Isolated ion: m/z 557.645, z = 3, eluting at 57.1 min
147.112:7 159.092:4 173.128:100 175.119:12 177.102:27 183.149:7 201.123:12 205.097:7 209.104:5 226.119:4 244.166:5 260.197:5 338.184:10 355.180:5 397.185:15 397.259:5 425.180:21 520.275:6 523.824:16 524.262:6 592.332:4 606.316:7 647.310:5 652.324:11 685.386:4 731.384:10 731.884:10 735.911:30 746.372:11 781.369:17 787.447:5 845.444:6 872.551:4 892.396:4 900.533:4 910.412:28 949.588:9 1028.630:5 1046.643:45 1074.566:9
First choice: SITDAHPPGTAILHIK
Assignment confidence: probable
Modifications: none | Share of listed intensity explained: 52% | Backbone bonds with an ion: 7 of 15 | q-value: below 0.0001 | From protein: Vacuolar protein sorting-associated protein 8 homolog (VPS8, Q8N3P4) | Species: Homo sapiens | Measured neutral mass: 1669.913 Da | Order taken from the database: S1-I2, D4-H6, P8-L13
Matched peaks: y(1) 147.112; y(2) 260.197; y(3) 397.259; y(9) 949.588; y(10) 1046.643; y(10)++ 523.824; y(13)++ 685.386; y(14)++ 735.911; b(2) 201.123; y(10)-H2O 1028.630; a(2) 173.128; int(AH) 209.104; int(TDAH) 425.180

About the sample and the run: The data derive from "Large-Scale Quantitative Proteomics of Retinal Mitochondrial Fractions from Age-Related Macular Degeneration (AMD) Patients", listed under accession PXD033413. Species: Homo sapiens. Conditions of this sample: material: retinal pigment epithelium, organelle-enriched fraction; clinical group: no AMD (Minnesota Grading System stage 1). Proteins were proteolysed with trypsin. Instrument: Orbitrap Fusion Lumos.